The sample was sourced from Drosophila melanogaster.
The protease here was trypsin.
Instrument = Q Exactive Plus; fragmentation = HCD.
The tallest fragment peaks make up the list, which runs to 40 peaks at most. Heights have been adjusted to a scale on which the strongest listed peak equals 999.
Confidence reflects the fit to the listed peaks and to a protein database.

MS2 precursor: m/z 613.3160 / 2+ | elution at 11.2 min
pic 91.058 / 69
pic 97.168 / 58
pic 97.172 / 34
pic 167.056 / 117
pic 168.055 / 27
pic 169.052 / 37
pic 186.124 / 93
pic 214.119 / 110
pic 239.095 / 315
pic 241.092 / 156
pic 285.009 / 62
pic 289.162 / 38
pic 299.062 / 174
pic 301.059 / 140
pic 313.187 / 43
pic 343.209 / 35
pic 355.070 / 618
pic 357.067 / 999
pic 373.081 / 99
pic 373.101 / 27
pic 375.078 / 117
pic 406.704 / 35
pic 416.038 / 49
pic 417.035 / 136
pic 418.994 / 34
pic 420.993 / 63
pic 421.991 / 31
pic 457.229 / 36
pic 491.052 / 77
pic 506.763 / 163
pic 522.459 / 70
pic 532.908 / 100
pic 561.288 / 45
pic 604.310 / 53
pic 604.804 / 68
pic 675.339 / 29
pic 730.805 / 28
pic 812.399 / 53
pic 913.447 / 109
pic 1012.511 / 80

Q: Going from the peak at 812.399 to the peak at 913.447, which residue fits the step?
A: The two peaks differ by 101.048; this matches threonine (T), residue mass 101.048.

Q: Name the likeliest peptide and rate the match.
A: NVVTHEKENR
Confidence: confident, 99%
Next best: none found

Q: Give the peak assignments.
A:
ion	m/z
y2 +NR	289.16
y5 +EKE	675.34
y6 +H	812.40
y6²⁺	406.70
y7 +T	913.45
y7²⁺	457.23
y8 +V	1012.51
y8²⁺	506.76
b2 +NV	214.12
b3 +V	313.19
a2	186.12
parent-H2O²⁺	604.31
parent-NH3²⁺	604.80

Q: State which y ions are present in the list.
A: y2, y5, y6, y7 and y8.